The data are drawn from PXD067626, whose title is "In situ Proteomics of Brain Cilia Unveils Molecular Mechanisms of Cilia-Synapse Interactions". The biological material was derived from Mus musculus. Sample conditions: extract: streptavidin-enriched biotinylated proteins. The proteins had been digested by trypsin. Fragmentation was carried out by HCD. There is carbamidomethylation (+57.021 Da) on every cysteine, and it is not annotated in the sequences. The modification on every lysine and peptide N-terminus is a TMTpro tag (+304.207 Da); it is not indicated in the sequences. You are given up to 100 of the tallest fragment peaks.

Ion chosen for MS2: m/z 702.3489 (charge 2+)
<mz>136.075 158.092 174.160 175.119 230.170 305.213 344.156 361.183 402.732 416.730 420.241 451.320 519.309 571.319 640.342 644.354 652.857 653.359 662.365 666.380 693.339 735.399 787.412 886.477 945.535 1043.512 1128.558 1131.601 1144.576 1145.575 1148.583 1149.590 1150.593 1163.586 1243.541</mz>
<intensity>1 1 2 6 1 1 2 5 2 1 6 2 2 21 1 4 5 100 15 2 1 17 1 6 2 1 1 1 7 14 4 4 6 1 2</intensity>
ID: DVFS[Phospho]PIGER
Conf.: 99%
Alternative assignments: nothing close
Modifications: phosphorylation on S4
Error: +1.0 ppm
Intensity explained: 71%
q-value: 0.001
From protein: Puromycin-sensitive aminopeptidase (Npepps, Q11011)
Location: 682-690
Observed mass: 1402.683 Da
Order not shown by the fragments: P5-I6, G7-E8
Matched peaks:
* 175.119 = y1
* 361.183 = y3
* 571.319 = y5
* 420.241 = b1
* 519.309 = b2
* 666.380 = b3
* 1043.512 = b6
* 158.092 = y1-NH3
* 344.156 = y3-NH3
* 640.342 = y6-H3PO4
* 787.412 = y7-H3PO4
* 886.477 = y8-H3PO4
* 735.399 = b4-H3PO4
* 945.535 = b6-H3PO4
* 1131.601 = b8-H3PO4
* 653.359 = parent-H3PO4++
* 693.339 = parent-H2O++
* 305.213 = tag ion